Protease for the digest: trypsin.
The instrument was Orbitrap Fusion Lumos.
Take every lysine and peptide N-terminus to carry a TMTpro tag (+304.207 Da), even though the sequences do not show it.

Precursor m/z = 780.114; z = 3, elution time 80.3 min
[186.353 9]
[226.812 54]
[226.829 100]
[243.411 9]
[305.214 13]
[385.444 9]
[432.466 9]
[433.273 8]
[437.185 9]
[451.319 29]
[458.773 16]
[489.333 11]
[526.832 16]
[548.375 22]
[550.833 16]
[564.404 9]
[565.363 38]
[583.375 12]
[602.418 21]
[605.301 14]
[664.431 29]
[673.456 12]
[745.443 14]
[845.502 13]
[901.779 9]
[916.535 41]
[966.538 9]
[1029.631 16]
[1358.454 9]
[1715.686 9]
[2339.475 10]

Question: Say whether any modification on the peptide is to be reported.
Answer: Yes, modified as follows: oxidation on M12.

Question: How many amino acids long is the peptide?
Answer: Residue count: 17.

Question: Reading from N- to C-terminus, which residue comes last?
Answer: That is lysine (K).

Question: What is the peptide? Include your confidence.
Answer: LAIAGDAIAIDM(ox)AQVNK
ID confidence: 99%

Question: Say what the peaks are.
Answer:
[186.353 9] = ?
[226.812 54] = ?
[226.829 100] = ?
[243.411 9] = ?
[305.214 13] = intact tag
[385.444 9] = ?
[432.466 9] = ?
[433.273 8] = ?
[437.185 9] = ?
[451.319 29] = y1
[458.773 16] = ?
[489.333 11] = b2
[526.832 16] = ?
[548.375 22] = ?
[550.833 16] = ?
[564.404 9] = ?
[565.363 38] = y2
[583.375 12] = ?
[602.418 21] = b3
[605.301 14] = ?
[664.431 29] = y3
[673.456 12] = b4
[745.443 14] = ?
[845.502 13] = b6
[901.779 9] = ?
[916.535 41] = b7
[966.538 9] = ?
[1029.631 16] = b8
[1358.454 9] = ?
[1715.686 9] = ?
[2339.475 10] = ?